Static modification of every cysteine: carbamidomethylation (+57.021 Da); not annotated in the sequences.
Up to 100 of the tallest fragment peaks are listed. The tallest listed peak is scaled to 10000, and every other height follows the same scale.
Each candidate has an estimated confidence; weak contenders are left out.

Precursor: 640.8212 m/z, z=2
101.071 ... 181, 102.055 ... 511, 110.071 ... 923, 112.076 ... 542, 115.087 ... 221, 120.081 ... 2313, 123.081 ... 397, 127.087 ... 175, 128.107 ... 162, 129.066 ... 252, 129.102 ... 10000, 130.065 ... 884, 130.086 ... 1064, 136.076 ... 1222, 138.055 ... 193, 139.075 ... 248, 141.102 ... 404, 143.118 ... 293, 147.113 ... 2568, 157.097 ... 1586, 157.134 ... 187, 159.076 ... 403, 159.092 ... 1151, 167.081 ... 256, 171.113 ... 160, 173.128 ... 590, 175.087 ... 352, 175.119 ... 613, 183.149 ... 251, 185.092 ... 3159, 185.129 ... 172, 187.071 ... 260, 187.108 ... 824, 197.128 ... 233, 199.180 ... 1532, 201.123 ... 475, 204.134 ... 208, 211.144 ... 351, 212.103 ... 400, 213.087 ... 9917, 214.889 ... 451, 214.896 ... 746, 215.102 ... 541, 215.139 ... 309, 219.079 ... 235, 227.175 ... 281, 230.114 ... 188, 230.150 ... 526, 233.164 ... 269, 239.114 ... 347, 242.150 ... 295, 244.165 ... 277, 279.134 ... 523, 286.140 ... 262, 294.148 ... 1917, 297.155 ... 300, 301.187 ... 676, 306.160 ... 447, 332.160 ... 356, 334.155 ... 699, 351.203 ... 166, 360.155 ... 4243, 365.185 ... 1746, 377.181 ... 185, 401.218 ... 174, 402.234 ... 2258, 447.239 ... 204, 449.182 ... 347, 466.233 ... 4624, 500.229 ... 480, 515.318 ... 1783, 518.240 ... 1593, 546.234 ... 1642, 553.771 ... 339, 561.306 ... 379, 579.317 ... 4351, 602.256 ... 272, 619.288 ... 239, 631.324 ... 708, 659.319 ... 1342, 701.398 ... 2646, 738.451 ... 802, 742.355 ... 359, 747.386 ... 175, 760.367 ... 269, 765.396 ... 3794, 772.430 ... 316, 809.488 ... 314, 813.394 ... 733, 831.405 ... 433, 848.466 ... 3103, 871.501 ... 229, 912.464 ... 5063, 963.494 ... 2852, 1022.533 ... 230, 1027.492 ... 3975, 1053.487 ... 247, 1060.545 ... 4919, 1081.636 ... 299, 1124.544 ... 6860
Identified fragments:
147.113  y1 +K
294.148  y2 +M[Oxidation]
365.185  y3 +A
466.233  y4 +T
579.317  y5 +L
765.396  y6 +W
912.464  y7 +F
1027.492  y8 +D
1124.544  y9 +P
157.097  b2 +GV
130.086  y1-NH3
230.150  y2-CH4SO
301.187  y3-CH4SO
402.234  y4-CH4SO
515.318  y5-CH4SO
561.306  y5-H2O
701.398  y6-CH4SO
747.386  y6-H2O
848.466  y7-CH4SO
963.494  y8-CH4SO
1060.545  y9-CH4SO
553.771  y9-H2O²⁺
129.102  a2
185.092  internal PD-CO
197.128  internal VP
213.087  internal PD
215.139  internal LT
219.079  internal AM[Oxidation]
306.160  internal FW-CO
334.155  internal FW
360.155  internal PDF
401.218  internal WLT
447.239  internal FWL
449.182  internal DFW
546.234  internal PDFW
659.319  internal PDFWL
760.367  internal PDFWLT
120.081  immonium F
159.092  immonium W
Interpretation: GVPDFWLTAM[Oxidation]K [0.50] / GVPDFWITAM[Oxidation]K [0.50]
Precursor neutral mass: 1279.628 Da

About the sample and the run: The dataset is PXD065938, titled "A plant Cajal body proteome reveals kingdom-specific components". The sample was taken from Nicotiana benthamiana. Sample details: material: leaf; extract: streptavidin-enriched biotinylated proteins; treatment: biotin labelling; method: Q Exactive HF, top7; pooled peak list. Digested with trypsin. The software merged each recognised isotope cluster into one peak at charge 1.